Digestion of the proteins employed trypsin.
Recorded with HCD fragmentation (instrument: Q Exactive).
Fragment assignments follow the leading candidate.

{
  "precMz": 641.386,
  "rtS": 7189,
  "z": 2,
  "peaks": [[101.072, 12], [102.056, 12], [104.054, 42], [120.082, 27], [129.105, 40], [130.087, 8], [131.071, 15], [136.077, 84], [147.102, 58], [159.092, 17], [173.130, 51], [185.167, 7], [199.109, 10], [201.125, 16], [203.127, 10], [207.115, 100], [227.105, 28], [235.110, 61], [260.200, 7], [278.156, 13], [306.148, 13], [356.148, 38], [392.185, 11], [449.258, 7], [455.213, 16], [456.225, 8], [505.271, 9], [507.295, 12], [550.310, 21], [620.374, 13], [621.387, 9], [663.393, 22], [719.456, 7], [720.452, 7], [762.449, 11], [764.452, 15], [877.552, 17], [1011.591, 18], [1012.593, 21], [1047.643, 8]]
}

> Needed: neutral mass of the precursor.
1280.757 Da = 2 × (m/z − 1.00728).

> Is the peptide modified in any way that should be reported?
No reportable modification.

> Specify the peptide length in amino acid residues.
The peptide has 11 residues.

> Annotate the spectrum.
260.200 [y2] | 764.452 [y6] | 877.552 [y7] | 1047.643 [y9] | 235.110 [b2] | 306.148 [b3] | 129.105 [y1-H2O] | 130.087 [y1-NH3] | 207.115 [a2] | 278.156 [a3] | 392.185 [int LYD] | 505.271 [int LYDI] | 136.077 [immonium Y]

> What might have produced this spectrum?
#1 AYAVLYDIILK: 0.99

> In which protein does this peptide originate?
Proteasome activator complex subunit 1 (PSME1, Q06323), residues 222 to 232.